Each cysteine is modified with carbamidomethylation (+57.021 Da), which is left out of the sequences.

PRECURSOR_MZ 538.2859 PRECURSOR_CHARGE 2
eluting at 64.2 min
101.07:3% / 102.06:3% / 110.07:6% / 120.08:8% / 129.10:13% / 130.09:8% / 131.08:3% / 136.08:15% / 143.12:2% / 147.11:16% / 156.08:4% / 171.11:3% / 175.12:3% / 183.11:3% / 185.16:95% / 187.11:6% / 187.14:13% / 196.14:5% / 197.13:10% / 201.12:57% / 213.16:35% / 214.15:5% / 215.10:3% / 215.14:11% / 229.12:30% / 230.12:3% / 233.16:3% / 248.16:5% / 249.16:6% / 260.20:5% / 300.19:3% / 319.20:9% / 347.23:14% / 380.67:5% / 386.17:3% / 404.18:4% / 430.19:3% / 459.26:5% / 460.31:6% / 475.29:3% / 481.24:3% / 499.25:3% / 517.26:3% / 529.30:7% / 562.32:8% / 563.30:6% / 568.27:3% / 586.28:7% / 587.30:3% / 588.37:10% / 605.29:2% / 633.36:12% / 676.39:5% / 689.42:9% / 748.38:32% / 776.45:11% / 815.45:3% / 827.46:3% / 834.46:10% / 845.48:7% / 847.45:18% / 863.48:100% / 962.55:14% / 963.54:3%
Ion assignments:
y1: 147.11
y2: 248.16
y3: 319.20
y5: 475.29
y6: 562.32
y7: 633.36
y8: 748.38
y9: 847.45
b2: 229.12
y1-18: 129.10
y1-17: 130.09
a2: 201.12
a3: 300.19
Proposed sequence: DLVDASGVATK [very strong, 99%]
Modified residues: none
Elemental formula: C45H78N12O18
Calculated monoisotopic mass: 1074.5557 Da
Error: +1.4 ppm
Probable co-eluting peptide: IVSSTGALSLK (2+, m/z 538.32): b2 213.16, y2 260.20, y3 347.23, y4 460.31, y6 588.37, y7 689.42, y8 776.45, y9 863.48, y10 962.55

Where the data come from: Digestion: trypsin. Spectra were acquired by HCD fragmentation.